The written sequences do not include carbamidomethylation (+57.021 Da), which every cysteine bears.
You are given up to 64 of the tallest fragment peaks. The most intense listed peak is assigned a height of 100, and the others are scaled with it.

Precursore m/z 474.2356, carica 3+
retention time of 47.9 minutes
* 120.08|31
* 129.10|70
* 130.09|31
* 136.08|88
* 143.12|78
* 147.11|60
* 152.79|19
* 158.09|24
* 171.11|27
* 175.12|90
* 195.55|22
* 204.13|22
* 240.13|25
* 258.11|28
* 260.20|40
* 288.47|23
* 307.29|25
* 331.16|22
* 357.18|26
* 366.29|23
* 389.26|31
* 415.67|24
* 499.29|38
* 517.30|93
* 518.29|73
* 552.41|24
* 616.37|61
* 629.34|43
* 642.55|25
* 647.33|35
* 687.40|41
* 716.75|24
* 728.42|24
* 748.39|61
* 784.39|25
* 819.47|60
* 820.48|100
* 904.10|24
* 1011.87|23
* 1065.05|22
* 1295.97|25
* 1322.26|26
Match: GLNSDSVTEETLR
Assignment confidence: 0.99
Mods: none | Elemental formula: C57H97N17O25 | Intensity explained: 21% | Protein match: Carbamoyl-phosphate synthase [ammonia], mitochondrial (Cps1, Q8C196) | Taxon: Mus musculus | Observed mass: 1419.685 Da | Order not shown by the fragments: G1-L2, N3-V7, T8-E9, E10-L12
Interpreted peaks: 143.12 -> a2; 158.09 -> y1-NH3; 171.11 -> b2; 175.12 -> y1; 518.29 -> y4; 748.39 -> y6

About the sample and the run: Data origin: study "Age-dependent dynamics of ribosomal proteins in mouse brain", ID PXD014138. organism=Mus musculus. Experimental condition: strain: CD-1 IGS. Digestion of the proteins employed trypsin. Instrument: Orbitrap Fusion.